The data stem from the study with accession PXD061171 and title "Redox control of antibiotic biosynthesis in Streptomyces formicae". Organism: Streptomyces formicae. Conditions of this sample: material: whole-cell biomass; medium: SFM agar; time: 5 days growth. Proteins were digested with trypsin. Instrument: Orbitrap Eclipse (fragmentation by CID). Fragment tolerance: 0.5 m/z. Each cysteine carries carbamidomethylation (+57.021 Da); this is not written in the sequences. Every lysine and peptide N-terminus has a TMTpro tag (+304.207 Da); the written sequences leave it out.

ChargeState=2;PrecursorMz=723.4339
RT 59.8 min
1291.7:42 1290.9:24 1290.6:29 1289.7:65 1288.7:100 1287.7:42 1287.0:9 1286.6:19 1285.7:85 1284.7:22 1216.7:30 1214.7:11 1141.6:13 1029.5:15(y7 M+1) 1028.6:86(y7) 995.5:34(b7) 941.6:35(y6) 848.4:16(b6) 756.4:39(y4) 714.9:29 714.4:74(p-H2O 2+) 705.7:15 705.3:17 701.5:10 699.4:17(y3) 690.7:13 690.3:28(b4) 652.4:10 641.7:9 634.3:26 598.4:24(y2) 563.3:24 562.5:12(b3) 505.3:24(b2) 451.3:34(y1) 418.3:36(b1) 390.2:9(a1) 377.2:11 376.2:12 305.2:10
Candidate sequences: {"LSGQGTFK": 0.99}
Mods: only the fixed ones
Molecular formula: C53[13C]14H110N12[15N]4O18
Monoisotopic mass: 1444.8535 Da
Error: -0.2 ppm
From protein: DNA topoisomerase (ATP-hydrolyzing) (KY5_5956, A0A291QHL7)